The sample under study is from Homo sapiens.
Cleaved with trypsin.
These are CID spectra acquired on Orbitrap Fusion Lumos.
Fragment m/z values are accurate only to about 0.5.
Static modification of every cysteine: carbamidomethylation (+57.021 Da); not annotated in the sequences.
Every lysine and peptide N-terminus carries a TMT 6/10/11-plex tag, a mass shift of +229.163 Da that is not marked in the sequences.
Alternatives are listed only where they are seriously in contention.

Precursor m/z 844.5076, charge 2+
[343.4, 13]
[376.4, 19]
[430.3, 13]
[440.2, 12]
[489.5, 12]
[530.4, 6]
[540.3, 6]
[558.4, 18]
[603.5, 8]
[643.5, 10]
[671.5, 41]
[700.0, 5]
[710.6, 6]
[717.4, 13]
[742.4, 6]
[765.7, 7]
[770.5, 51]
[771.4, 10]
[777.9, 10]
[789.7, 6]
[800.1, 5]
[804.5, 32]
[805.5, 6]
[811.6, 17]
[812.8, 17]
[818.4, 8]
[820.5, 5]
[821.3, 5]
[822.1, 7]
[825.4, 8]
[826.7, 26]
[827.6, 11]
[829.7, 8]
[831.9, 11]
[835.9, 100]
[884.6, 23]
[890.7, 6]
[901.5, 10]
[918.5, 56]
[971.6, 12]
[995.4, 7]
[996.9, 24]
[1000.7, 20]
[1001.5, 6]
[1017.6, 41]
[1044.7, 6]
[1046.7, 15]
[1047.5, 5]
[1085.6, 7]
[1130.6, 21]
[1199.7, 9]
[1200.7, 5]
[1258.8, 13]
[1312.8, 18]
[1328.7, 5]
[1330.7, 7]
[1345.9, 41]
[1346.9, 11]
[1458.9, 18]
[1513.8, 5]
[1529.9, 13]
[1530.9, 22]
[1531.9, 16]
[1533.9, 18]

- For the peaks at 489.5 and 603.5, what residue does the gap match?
  The gap comes to 114.0. The residue that fits is asparagine (N), residue mass 114.0.

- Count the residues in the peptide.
  It has 11 residues.

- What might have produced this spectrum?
  LSQLVNSNNLK (99%)

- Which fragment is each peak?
  343.4 [b(1)]; 376.4 [y(1)]; 430.3 [b(2)]; 489.5 [y(2)]; 530.4 [a(3)]; 540.3 [b(3)-H2O]; 558.4 [b(3)]; 603.5 [y(3)]; 643.5 [a(4)]; 671.5 [b(4)]; 717.4 [y(4)]; 770.5 [b(5)]; 771.4 [b(5) 13C]; 804.5 [y(5)]; 805.5 [y(5) 13C]; 835.9 [prec-H2O++]; 884.6 [b(6)]; 901.5 [y(6)-NH3]; 918.5 [y(6)]; 971.6 [b(7)]; 1017.6 [y(7)]; 1085.6 [b(8)]; 1130.6 [y(8)]; 1199.7 [b(9)]; 1200.7 [b(9) 13C]; 1258.8 [y(9)]; 1312.8 [b(10)]; 1345.9 [y(10)]; 1346.9 [y(10) 13C]

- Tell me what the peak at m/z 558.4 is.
  The ion observed at m/z 558.4 is b(3). It represents the first 3 residues (LSQ), charge 1+.

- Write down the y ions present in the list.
  y1, y2, y3, y4, y5, y6, y7, y8, y9 and y10.

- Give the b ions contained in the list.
  b1, b2, b3, b4, b5, b6, b7, b8, b9 and b10.

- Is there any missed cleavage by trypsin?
  No missed cleavages.